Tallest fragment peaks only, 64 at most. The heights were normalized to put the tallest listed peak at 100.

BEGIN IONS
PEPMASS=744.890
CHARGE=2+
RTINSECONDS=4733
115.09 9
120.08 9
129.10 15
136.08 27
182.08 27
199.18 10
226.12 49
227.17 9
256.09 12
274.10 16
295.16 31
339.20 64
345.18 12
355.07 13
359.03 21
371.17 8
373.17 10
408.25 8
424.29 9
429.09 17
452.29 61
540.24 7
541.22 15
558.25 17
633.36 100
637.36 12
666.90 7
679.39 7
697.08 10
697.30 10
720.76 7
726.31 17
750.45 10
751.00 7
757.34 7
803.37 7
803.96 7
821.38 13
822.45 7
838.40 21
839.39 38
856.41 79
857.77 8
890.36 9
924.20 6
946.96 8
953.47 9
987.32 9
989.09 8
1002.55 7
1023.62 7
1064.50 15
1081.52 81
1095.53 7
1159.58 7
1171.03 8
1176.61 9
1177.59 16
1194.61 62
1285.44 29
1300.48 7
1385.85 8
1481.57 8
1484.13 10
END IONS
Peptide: GTDVNAGQIPQLLY
Estimated confidence: confident, 99%
Other contenders: none found
Mods: none; Monoisotopic mass: 1487.7620 Da; Explained intensity: 69%; Cleavages seen: 9 of 13; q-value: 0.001; Taxon: Homo sapiens; Measured neutral mass: 1487.765 Da; Order taken from the database: G1-D3, G7-I9
Marked peaks:
- 136.08: Imm-Y
- 182.08: y1
- 199.18: int LL-CO
- 226.12: int PQ
- 227.17: int LL
- 256.09: b3-H2O
- 274.10: b3
- 295.16: y2
- 339.20: int QIP
- 345.18: a4
- 371.17: int NAGQ
- 373.17: b4
- 408.25: y3
- 452.29: int IPQL
- 540.24: b6-H2O
- 541.22: b6-NH3
- 558.25: b6
- 633.36: y5
- 838.40: b9-H2O
- 839.39: b9-NH3
- 856.41: b9
- 953.47: b10
- 1002.55: y9
- 1064.50: b11-NH3
- 1081.52: b11
- 1177.59: b12-NH3
- 1194.61: b12

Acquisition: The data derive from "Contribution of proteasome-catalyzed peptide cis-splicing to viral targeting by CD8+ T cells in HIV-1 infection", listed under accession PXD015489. Sample source (organism): Homo sapiens. Sample details: strain: C8166; material: T cell line cells; treatment: uninfected; extract: HLA class I-bound peptides (W6/32 immunoprecipitation). Undigested sample; no protease applied. The spectra were recorded on Orbitrap Fusion Lumos.